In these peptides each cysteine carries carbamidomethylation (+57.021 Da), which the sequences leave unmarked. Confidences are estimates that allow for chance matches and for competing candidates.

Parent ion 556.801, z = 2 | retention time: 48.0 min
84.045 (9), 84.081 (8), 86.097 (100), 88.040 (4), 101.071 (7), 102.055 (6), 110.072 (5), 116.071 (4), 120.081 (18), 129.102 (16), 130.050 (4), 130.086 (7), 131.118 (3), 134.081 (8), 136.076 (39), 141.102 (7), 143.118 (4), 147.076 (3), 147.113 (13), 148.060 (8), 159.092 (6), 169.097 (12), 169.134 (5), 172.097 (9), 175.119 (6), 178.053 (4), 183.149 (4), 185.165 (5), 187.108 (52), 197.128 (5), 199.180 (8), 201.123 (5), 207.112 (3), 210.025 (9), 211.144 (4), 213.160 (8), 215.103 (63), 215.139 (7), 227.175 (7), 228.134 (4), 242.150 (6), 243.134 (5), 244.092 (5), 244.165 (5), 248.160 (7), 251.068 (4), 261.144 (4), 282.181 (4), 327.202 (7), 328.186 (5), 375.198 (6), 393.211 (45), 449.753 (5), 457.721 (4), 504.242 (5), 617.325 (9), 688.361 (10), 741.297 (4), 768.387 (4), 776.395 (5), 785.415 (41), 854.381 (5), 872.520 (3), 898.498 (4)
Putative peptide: DVLPALENNK
Confidence: confident
PTMs: none
Share of listed intensity explained: 67%
Bonds covered: 7 of 9
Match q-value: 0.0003
Precursor neutral mass: 1111.587 Da
Peaks accounted for: {"84.045": "immonium E-H2O", "84.081": "immonium K-NH3", "86.097": "immonium L/I", "88.040": "a1", "102.055": "immonium E", "129.102": "y1-H2O", "130.086": "y1-NH3", "141.102": "internal PA-CO", "147.113": "y1", "169.097": "internal PA", "183.149": "internal LP-CO", "185.165": "internal VL-CO", "187.108": "a2", "211.144": "internal LP", "213.160": "internal VL", "215.103": "b2", "215.139": "internal LE-CO", "243.134": "internal LE", "244.092": "internal EN", "282.181": "internal LPA", "328.186": "b3", "375.198": "y3", "393.211": "y7²⁺", "449.753": "y8²⁺", "504.242": "y4", "617.325": "y5", "688.361": "y6", "768.387": "y7-NH3", "785.415": "y7", "898.498": "y8"}

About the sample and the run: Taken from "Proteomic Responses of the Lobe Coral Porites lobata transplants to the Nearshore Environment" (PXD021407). Taxonomy: Porites lobata. Experimental condition: material: coral fragment; extract: host S9 post-mitochondrial protein fraction, tryptic digest. The enzyme used for digestion was trypsin. The mass spectrometer used was Q Exactive, with HCD as the fragmentation method.